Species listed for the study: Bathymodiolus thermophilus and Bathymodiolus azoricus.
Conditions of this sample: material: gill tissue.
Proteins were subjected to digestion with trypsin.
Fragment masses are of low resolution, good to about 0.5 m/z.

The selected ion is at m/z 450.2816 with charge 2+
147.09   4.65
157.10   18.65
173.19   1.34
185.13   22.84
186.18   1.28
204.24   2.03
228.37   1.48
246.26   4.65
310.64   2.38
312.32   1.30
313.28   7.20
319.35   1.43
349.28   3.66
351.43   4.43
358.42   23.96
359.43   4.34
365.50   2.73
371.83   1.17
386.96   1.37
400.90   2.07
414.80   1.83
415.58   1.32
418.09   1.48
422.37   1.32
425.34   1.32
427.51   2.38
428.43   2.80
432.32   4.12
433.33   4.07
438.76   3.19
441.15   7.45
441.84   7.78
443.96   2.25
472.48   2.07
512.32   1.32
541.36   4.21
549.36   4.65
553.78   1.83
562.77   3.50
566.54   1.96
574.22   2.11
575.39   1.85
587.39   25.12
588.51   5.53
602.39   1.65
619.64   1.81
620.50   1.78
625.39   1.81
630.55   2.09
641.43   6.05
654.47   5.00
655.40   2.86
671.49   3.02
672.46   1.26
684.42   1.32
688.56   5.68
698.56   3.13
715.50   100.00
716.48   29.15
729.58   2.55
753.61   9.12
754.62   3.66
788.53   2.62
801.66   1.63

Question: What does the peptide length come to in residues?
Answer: 8 amino acid residues.

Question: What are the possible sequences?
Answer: AIQDILVK
Certainty: 99%

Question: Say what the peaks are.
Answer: y6 715.50; y6 iso1 716.48; y5 587.39; y6²⁺ 358.42; b2 185.13; a2 157.10; b7 753.61; b3 313.28; y5 iso1 588.51; b6 654.47; y1 147.09; y2 246.26; b5 541.36; b7 iso1 754.62; y6-NH3 698.56; y4 472.48

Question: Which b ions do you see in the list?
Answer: b2, b3, b5, b6 and b7.

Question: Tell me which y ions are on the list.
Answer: y1, y2, y4, y5 and y6.

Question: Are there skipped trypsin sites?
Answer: No missed cleavages.